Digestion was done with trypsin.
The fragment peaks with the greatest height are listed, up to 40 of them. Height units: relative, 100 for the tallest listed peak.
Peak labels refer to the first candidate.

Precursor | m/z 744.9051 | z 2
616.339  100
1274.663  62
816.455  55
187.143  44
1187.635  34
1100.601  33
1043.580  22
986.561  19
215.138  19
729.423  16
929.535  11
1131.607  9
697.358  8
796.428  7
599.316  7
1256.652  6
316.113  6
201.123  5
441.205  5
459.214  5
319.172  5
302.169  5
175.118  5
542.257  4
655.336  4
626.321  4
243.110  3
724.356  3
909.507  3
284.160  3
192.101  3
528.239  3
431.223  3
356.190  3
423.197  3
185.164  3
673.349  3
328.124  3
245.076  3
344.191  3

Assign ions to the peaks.
y6 (616.34), y14 (1274.66), y8 (816.46), a2 (187.14), y13 (1187.64), y12 (1100.60), y11 (1043.58), y10 (986.56), b2 (215.14), y7 (729.42), y9 (929.54), y6-NH3 (599.32), y14-H2O (1256.65), int(LS) (201.12), y3 (319.17), b3 (302.17), y1 (175.12), b7-H2O (542.26), b8-H2O (655.34), b3-H2O (284.16), b8 (673.35)

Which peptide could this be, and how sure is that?
TLSSGGGLSIPSLGSR - 99%

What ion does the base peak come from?
Identity of m/z 616.339: y6 - the last 6 residues (PSLGSR), charge 1+.

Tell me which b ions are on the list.
b2, b3 and b8.

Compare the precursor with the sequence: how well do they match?
Calc. m/z 744.9045, error +0.9 ppm.

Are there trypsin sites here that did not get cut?
It has none.